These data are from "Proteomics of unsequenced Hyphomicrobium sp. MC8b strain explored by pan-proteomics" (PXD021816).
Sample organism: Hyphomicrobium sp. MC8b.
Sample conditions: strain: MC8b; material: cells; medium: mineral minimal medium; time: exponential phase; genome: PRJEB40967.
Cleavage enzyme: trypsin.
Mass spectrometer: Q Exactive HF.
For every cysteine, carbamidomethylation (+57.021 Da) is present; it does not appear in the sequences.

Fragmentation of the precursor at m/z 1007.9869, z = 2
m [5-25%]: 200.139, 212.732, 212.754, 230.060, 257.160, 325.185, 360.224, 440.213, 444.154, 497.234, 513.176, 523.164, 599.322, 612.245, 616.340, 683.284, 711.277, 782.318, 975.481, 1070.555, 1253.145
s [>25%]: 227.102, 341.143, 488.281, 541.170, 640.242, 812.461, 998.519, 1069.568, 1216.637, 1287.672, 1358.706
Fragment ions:
mz,ion
360.224,y4
488.281,y6 +GA
616.340,y7 +Q
812.461,y9 +PV
998.519,y11 +GE
1069.568,y12 +A
1216.637,y13 +F
1287.672,y14 +A
1358.706,y15 +A
444.154,b4
599.322,y7-NH3
541.170,b5-NH3
640.242,b6-NH3
711.277,b7-NH3
782.318,b8-NH3
227.102,PE internal
325.185,PVQ internal
341.143,PEN internal
440.213,PENV internal
Rank 1: CGPENVAAFAGEPVQGAGGVK
Reliability: confident
Elemental formula: C86H135N25O29S
Mass error: +0.7 ppm
Share of listed intensity explained: 82%
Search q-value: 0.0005
Precursor neutral mass: 2013.959 Da
Residues the ladder does not order: C1-E4, N5-V6, G11-E12, P13-V14, G16-A17, G18-K21